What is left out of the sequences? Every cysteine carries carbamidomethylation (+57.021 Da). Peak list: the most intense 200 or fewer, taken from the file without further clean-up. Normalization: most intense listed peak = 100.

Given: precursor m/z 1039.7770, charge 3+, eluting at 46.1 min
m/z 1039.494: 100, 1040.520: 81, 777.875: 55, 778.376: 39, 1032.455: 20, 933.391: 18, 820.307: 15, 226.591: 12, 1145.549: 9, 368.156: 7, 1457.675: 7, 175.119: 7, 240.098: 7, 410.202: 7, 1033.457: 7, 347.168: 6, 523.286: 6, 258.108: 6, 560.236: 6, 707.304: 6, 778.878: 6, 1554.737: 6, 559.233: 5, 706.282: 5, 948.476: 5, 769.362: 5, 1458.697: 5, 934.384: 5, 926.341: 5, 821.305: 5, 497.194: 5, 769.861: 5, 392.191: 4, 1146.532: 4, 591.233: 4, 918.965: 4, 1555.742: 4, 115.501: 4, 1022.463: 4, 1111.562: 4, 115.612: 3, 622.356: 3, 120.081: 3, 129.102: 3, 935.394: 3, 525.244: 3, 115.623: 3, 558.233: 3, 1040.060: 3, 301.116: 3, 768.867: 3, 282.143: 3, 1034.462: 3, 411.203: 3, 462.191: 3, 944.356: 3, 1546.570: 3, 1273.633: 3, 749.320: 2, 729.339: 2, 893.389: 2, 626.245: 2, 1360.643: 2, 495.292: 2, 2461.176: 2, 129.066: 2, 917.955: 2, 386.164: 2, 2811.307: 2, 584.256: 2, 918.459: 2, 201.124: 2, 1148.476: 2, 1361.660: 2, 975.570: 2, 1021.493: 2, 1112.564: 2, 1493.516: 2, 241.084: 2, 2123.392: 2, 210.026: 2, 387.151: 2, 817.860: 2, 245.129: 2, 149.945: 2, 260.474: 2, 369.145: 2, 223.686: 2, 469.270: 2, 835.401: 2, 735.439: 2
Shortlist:
#1 EQQEEGNEGFDGENPPSQIVINDEDGDR | 0.99
Modifications: none; Formula: C126H189N37O56; Matched intensity: 48%; Cleavages seen: 14 of 27; Stretches of unproven order: E1-Q2, E4-E8, G9-N14, S17-Q18, N22-D23, G26-D27
Fragment ions: 120.081: imm. F, 175.119: y1, 240.098: b2-H2O, 241.084: b2-NH3, 258.108: b2, 282.143: int PPS, 301.116: int EGN, 347.168: y3, 368.156: b3-H2O, 369.145: b3-NH3, 386.164: b3, 387.151: int QEE, 410.202: int PPSQ, 411.203: int PPSQ iso1, 462.191: y4, 497.194: b4-H2O, 523.286: int PPSQI, 591.233: y5, 622.356: int PPSQIV, 626.245: b5-H2O, 729.339: y13++, 768.867: y14-H2O++, 769.362: y14-NH3++, 769.861: y14-NH3++ iso1, 777.875: y14++, 778.376: y14++ iso1, 778.878: y14++ iso2, 820.307: y7, 821.305: y7 iso1, 926.341: b8-H2O, 933.391: y8, 944.356: b8, 1032.455: y9, 1033.457: y9 iso1, 1034.462: y9 iso2, 1145.549: y10, 1360.643: y12, 1457.675: y13, 1546.570: b14-NH3, 1554.737: y14, 1555.742: y14 iso1

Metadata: Biological source: Arabidopsis thaliana. Sample conditions: strain: Col-0; genotype: wild type; treatment: 15N metabolic labelling. The digest was prepared with trypsin. Spectra were acquired by HCD fragmentation; the instrument was Orbitrap Exploris 240.